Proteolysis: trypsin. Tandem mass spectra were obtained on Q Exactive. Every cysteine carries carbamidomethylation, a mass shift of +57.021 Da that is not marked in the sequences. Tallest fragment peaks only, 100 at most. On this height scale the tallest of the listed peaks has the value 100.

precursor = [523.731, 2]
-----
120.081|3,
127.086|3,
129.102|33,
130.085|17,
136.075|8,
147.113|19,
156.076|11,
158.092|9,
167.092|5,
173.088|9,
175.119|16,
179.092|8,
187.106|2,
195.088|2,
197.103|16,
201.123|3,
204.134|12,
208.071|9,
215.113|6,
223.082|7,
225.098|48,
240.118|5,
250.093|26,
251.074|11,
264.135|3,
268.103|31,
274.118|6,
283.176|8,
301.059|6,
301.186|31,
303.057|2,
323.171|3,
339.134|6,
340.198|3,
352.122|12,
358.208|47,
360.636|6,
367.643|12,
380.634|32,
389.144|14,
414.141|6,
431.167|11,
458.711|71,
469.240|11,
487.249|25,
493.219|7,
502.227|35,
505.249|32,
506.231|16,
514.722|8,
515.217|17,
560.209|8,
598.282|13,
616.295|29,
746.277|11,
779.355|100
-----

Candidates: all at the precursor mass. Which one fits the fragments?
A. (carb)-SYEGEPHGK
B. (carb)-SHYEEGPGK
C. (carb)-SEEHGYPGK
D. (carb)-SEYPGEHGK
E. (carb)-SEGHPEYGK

The answer is B. b and y ions matched: 3 for A, 12 for B, 5 for C, 4 for D and 3 for E.

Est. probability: 0.90
Fragment ions:
mz,ion
129.102,y1-H2O
130.085,y1-NH3
136.075,imm Y
147.113,y1
187.106,y2-NH3
204.134,y2
250.093,b2-H2O
268.103,b2
283.176,y3-H2O
301.186,y3
340.198,y4-H2O
358.208,y4
431.167,b3
458.711,y8^2
469.240,y5-H2O
487.249,y5
514.722,parent-H2O^2
515.217,parent-NH3^2
560.209,b4
598.282,y6-H2O
616.295,y6
746.277,b6
779.355,y7